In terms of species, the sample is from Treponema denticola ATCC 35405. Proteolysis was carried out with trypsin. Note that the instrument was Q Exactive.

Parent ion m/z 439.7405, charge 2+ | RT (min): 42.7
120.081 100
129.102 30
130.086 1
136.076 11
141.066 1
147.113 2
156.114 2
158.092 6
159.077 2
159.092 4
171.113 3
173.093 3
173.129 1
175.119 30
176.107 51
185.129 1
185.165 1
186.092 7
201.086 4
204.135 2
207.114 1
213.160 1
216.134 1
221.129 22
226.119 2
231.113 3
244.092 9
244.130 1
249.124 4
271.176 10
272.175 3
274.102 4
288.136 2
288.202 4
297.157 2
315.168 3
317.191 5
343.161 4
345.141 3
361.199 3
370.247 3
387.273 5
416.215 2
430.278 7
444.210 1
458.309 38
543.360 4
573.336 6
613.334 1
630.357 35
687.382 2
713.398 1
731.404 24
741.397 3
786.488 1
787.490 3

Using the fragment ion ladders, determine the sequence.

The 2+ precursor at m/z 439.7405 corresponds to a neutral mass of 877.466 Da.

y ladder as read from the C-terminus, with water plus a proton (19.018) as the base:
y1 175.119: +156.101 = R
y2 288.202: +113.083 = L/I
y3 387.273: +99.071 = V
y4 458.309: +71.036 = A
y5 573.336: +115.027 = D
y6 630.357: +57.021 = G
y7 731.404: +101.047 = T
MH+ exceeds the last y ion by 147.07, corresponding to F

The spectrum matches FTGDAVLR, whose calculated mass is 877.466 Da. The steps do not tell L from I, so the letters chosen there are not shown by the ladders.

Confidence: near certain, 99%
Fragment assignments: imm. F = 120.081, int. TG-H2O = 141.066, y1-NH3 = 158.092, int. TG = 159.077, int. AV = 171.113, y1 = 175.119, int. VL-CO = 185.165, int. VL = 213.160, a2 = 221.129, b2-H2O = 231.113, int. GDA = 244.092, b2 = 249.124, y2-NH3 = 271.176, int. TGD = 274.102, b3-H2O = 288.136, y2 = 288.202, int. GDAV = 343.161, int. TGDA = 345.141, y3-NH3 = 370.247, y3 = 387.273, y4 = 458.309, y5 = 573.336, y6-NH3 = 613.334, y6 = 630.357, y7-H2O = 713.398, y7 = 731.404